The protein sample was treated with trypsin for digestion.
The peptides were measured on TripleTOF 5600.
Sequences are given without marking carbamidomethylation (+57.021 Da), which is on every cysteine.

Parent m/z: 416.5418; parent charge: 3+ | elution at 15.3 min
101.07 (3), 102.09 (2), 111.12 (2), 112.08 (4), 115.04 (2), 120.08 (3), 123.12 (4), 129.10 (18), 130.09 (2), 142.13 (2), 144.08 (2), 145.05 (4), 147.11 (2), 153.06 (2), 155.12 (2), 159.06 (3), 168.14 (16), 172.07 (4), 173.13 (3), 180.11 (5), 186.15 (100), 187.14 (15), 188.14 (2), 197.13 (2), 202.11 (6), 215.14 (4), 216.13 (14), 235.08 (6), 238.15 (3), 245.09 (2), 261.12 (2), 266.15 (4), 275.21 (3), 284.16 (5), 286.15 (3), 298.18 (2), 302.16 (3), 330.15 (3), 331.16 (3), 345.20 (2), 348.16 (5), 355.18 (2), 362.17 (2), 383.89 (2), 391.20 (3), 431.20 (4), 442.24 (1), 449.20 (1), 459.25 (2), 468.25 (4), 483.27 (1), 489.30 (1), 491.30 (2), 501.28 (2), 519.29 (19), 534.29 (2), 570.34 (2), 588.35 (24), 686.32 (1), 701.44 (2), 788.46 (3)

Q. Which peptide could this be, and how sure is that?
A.
1. TLM[+15.9949]SIPS[+79.9663]FKK | very strong, 99%

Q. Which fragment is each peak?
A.
588.35,y5-H3PO4+
129.10,y1-H2O+
187.14,a2+
468.25,y8-H3PO4++
431.20,b4-H2O+
215.14,b2+
788.46,y7-H3PO4+
120.08,immonium F
391.20,y6-H2O++
275.21,y2+
147.11,y1+
298.18,b3-CH4SO+
701.44,y6-H3PO4+
362.17,b3+
130.09,y1-NH3+
197.13,b2-H2O+
491.30,y4-H3PO4+
449.20,b4+
686.32,y5+

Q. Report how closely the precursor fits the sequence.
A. +0.2 ppm, based on a calculated m/z of 416.5417.

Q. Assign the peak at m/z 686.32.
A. The peak at m/z 686.32 comes from y5+, that is, the last 5 residues (PSFKK), charge 1+.